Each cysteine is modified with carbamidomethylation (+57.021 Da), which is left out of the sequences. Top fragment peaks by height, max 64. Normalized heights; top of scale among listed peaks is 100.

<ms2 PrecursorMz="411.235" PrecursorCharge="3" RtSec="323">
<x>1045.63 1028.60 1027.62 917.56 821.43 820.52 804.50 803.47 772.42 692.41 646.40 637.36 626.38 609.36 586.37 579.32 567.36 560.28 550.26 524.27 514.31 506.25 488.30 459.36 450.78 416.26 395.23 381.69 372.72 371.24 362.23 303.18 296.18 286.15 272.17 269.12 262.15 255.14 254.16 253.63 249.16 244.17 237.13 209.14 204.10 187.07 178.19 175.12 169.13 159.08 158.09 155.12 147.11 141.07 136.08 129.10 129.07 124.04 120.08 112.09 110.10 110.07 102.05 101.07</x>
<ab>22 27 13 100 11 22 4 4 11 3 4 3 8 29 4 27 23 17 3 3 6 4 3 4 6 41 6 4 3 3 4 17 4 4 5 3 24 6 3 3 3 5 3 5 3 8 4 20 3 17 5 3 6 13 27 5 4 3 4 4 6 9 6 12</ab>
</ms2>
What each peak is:
y1: 175.12
y2: 272.17
y3: 371.24
y5: 567.36
y6++: 362.23
y7: 820.52
y8: 917.56
y9: 1045.63
b2: 187.07
y1-NH3: 158.09
y2-H2O: 254.16
y2-NH3: 255.14
y8-NH3++: 450.78
y9-NH3: 1028.60
y10-NH3++: 579.32
a2: 159.08
immonium Q: 101.07
immonium E: 102.05
immonium R-NH3: 112.09
Assignment: GEQPPRPVVPR
Estimated probability: 99%
Share of listed intensity explained: 48%
Bond coverage: 8 of 10
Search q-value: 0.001
Neutral mass: 1230.683 Da

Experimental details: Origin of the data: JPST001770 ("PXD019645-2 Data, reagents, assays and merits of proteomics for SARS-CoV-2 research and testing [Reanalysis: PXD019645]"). Protein digestion was performed with trypsin. The instrument in this experiment was Orbitrap Fusion Lumos.